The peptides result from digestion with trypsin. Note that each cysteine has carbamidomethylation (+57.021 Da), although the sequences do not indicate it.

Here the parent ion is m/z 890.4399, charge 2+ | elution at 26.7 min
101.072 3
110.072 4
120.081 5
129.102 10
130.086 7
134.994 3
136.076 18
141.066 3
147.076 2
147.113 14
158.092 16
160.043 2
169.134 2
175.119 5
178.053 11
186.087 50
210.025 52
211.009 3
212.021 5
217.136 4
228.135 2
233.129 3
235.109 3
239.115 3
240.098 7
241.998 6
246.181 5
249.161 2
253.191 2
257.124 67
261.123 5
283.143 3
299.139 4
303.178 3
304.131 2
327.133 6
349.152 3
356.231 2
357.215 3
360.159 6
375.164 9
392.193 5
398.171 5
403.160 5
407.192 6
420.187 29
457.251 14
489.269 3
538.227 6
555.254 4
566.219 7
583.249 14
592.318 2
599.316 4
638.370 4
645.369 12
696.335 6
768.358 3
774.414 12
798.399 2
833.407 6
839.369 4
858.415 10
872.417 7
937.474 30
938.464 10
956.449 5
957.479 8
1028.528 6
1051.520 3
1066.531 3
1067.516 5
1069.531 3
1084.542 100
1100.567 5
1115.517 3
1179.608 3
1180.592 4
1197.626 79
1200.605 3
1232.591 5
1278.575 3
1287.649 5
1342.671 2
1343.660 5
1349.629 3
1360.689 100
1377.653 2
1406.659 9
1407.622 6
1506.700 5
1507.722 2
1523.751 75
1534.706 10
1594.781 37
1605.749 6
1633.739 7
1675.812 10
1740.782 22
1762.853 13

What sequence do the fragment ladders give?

The neutral mass calculated from the precursor m/z 890.4399 and charge 2+ is 1778.865 Da.

The y ions, taken from the C-terminus, build up from water plus a proton (19.018):
y1 147.113: +128.095 = K
y2 246.181: +99.068 = V
y4 489.269: +243.088 = a gap that could be D + Q, or E + N, or G + W
y5 645.369: +156.100 = R
y6 774.414: +129.045 = E
y7 937.474: +163.060 = Y
y8 1084.542: +147.068 = F
y9 1197.626: +113.084 = L/I
y10 1360.689: +163.063 = Y
y11 1523.751: +163.062 = Y
y12 1594.781: +71.030 = A
The whole peptide (MH+) lies 185.09 above the last y ion, matching a gap that could be A + N, or G + Q

Take a proton (1.007) as the start and read the b series from the N-terminus:
b2 186.087: +185.080 = a gap that could be A + N, or G + Q
b3 257.124: +71.037 = A
b4 420.187: +163.063 = Y
b5 583.249: +163.062 = Y
b6 696.335: +113.086 = L/I
b? 1534.706: +838.371 = a gap of unknown composition
Step from the final b ion to the whole peptide (MH+ - H2O): 227.16 = a gap that could be A + R, or K + V

Reading, N- to C-terminus: [185.080 Da]AYYLFYER[243.088 Da]VK (unresolved stretches are given as masses). L = Leu or Ile.

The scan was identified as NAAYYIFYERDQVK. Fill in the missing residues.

185.080: NA, 185.080 by calculation
243.088: DQ, 243.086 by calculation
Its calculated mass is 1778.863 Da, and the precursor gives 1778.865.

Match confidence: 99%
Assignments: {"1084.54": "y8+", "1360.69": "y10+", "1197.63": "y9+", "1523.75": "y11+", "257.12": "b3+", "186.09": "b2+", "1594.78": "y12+", "937.47": "y7+", "420.19": "b4+", "136.08": "Y immonium", "158.09": "a2+", "147.11": "y1+", "583.25": "b5+", "645.37": "y5+", "774.41": "y6+", "129.10": "y1-H2O+", "1534.71": "b12+", "130.09": "y1-NH3+", "240.10": "b3-NH3+", "566.22": "b5-NH3+", "327.13": "YY internal", "696.34": "b6+", "833.41": "y13++", "403.16": "b4-NH3+", "246.18": "y2+", "398.17": "AYY internal", "392.19": "a4+", "120.08": "F immonium", "1506.70": "a12+", "1067.52": "y8-NH3+", "1343.66": "y10-NH3+", "1180.59": "y9-NH3+", "555.25": "a5+", "299.14": "YY-CO internal", "599.32": "y9++", "1066.53": "y8-H2O+", "1179.61": "y9-H2O+", "235.11": "AY internal", "239.12": "b3-H2O+", "357.22": "y3-NH3+", "101.07": "Q immonium", "489.27": "y4+", "356.23": "y3-H2O+", "228.14": "QV internal", "1342.67": "y10-H2O+"}